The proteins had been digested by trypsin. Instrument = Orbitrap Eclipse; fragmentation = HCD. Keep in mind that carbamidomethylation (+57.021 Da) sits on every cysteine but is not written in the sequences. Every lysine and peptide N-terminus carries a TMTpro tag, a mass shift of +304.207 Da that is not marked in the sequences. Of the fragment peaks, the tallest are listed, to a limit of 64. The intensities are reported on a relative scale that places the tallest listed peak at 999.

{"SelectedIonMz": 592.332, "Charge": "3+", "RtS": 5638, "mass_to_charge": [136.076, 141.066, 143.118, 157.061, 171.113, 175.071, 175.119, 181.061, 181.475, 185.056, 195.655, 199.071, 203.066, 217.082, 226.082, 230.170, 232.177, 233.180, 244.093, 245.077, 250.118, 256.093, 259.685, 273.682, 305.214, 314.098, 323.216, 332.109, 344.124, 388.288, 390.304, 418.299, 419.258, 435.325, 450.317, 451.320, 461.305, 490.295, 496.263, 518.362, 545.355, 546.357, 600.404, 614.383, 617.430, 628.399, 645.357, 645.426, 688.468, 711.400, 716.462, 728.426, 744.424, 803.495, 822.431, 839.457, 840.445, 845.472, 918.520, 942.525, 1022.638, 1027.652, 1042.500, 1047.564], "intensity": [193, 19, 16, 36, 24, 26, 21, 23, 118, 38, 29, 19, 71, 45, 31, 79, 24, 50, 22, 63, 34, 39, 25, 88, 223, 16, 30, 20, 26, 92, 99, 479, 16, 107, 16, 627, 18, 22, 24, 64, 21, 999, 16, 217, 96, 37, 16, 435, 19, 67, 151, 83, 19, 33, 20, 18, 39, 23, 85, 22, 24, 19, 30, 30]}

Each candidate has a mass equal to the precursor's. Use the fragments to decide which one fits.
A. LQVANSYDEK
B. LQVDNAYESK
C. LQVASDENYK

Choice C (LQVASDENYK).

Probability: 0.99
Interpreted peaks: 451.32 = y1, 614.38 = y2, 728.43 = y3, 418.30 = b1, 546.36 = b2, 645.43 = b3, 716.46 = b4, 803.50 = b5, 918.52 = b6, 1047.56 = b7, 711.40 = y3-NH3, 839.46 = y4-H2O, 840.45 = y4-NH3, 1042.50 = y6-NH3, 628.40 = b3-NH3, 390.30 = a1, 518.36 = a2, 617.43 = a3, 688.47 = a4, 143.12 = int(VA-CO), 171.11 = int(VA), 175.07 = int(SD-CO), 185.06 = int(SD-H2O), 203.07 = int(SD), 217.08 = int(DE-CO), 226.08 = int(EN-H2O), 244.09 = int(EN), 245.08 = int(DE), 314.10 = int(SDE-H2O), 332.11 = int(SDE), 136.08 = imm Y, 305.21 = cleaved tag